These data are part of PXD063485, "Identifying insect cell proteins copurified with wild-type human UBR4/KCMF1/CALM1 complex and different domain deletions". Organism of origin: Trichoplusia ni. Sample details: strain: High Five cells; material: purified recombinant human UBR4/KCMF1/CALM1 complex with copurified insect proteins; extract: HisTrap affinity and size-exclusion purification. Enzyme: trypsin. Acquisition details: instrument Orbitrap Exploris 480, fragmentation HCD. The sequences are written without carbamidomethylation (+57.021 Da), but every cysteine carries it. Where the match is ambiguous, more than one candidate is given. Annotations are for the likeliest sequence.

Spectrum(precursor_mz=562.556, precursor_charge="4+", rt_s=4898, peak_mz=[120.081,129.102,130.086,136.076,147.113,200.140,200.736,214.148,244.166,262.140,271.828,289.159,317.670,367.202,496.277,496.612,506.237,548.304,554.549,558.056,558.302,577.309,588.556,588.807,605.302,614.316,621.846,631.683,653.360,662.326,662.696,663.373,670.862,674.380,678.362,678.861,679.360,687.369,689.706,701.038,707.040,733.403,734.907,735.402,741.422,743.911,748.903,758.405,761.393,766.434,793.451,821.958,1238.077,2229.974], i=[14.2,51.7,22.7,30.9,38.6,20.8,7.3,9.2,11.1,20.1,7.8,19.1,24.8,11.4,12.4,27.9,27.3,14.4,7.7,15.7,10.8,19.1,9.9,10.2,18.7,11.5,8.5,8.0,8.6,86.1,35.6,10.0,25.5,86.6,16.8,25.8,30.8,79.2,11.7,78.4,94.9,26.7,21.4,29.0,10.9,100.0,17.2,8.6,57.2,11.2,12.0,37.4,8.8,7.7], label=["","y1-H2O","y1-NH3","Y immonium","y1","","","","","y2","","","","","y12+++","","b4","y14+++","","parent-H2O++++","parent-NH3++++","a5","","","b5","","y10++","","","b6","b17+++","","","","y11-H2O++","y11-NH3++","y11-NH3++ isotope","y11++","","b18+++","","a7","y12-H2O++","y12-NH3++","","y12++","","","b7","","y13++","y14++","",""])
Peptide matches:
1) YREGVGVIMNRLAQRIEDK 0.90
Elemental formula: C96H163N31O29S
Calculated monoisotopic mass: 2246.1954 Da
Matched intensity: 65%
Bonds covered: 8 of 18
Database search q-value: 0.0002
From protein: non-specific serine/threonine protein kinase (LOC113492874, A0A7E5VDN2)
Location: 225-243
Organism: Trichoplusia ni
Order not fixed by the main ion series: Y1-G4, N10-E17